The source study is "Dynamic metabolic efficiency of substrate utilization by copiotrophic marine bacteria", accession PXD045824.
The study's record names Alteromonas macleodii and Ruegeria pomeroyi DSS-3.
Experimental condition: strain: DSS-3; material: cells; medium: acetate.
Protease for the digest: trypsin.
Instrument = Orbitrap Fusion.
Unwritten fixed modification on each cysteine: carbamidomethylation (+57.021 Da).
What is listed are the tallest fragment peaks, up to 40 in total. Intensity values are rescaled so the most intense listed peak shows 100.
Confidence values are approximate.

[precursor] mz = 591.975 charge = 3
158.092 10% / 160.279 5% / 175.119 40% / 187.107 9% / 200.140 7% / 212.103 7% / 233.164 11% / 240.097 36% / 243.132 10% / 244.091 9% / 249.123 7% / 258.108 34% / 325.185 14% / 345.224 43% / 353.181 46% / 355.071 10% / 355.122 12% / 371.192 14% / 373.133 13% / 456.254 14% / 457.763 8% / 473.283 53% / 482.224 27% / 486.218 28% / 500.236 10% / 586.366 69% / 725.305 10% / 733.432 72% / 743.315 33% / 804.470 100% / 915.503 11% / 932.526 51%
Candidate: EQIEQDVQAFLQGLR
Chance of being right: 99%
Other candidates: none
Calculated monoisotopic mass: 1772.9057 Da; Cleavages seen: 11 of 14; Taxon: Ruegeria pomeroyi; Measured neutral mass: 1772.903 Da
What each peak is: 804.470 -> y7 | 733.432 -> y6 | 586.366 -> y5 | 473.283 -> y4 | 932.526 -> y8 | 353.181 -> b3-H2O | 345.224 -> y3 | 175.119 -> y1 | 240.097 -> b2-H2O | 258.108 -> b2 | 743.315 -> b6 | 486.218 -> int(IEQD) | 482.224 -> b4-H2O | 456.254 -> y4-NH3 | 371.192 -> b3 | 373.133 -> int(EQD) | 355.122 -> int(EQD-H2O) | 915.503 -> y8-NH3 | 725.305 -> b6-H2O | 500.236 -> b4 | 243.132 -> int(IE) | 158.092 -> y1-NH3 | 244.091 -> int(QD)